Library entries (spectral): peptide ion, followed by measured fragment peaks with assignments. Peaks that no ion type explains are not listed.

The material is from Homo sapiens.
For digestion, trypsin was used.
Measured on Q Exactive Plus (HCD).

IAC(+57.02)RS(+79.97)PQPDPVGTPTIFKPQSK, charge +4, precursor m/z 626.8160
459.257   1.000 y4;
169.134   0.878 PV-CO internal;
213.087   0.831 PD internal;
1045.603   0.542 y9;
157.134   0.443 a2;
523.307   0.416 y9²⁺;
129.102   0.403 y1-H2O;
197.128   0.391 PV internal;
587.352   0.333 y5;
355.197   0.316 PVGT internal;
185.128   0.309 b2;
893.362   0.271 b7;
185.092   0.266 PD-CO internal;
734.420   0.251 y6;
570.276   0.228 b5-H3PO4;
226.118   0.215 PQ internal;
1203.676   0.201 y11;
254.150   0.199 PVG internal;
795.391   0.198 b7-H3PO4;
234.145   0.174 y2;
199.107   0.155 TP internal;
602.335   0.143 y11²⁺;
847.497   0.141 y7;
276.170   0.138 FK internal;
310.139   0.134 PDP internal;
181.097   0.131 TP-H2O internal;
700.397   0.131 y13²⁺;
294.180   0.126 y5²⁺;
171.113   0.124 TP-CO internal;
948.546   0.121 y8;
133.043   0.120 immonium C(cam);
467.271   0.119 y13³⁺;
593.331   0.118 y11-H2O²⁺;
120.081   0.106 immonium F;
312.191   0.106 PTI internal;
441.246   0.103 y4-H2O;
567.275   0.101 PDPVGT internal;
452.251   0.096 PVGTP internal;
313.152   0.089 PQS internal;
159.077   0.053 GT internal
Conf.: 0.99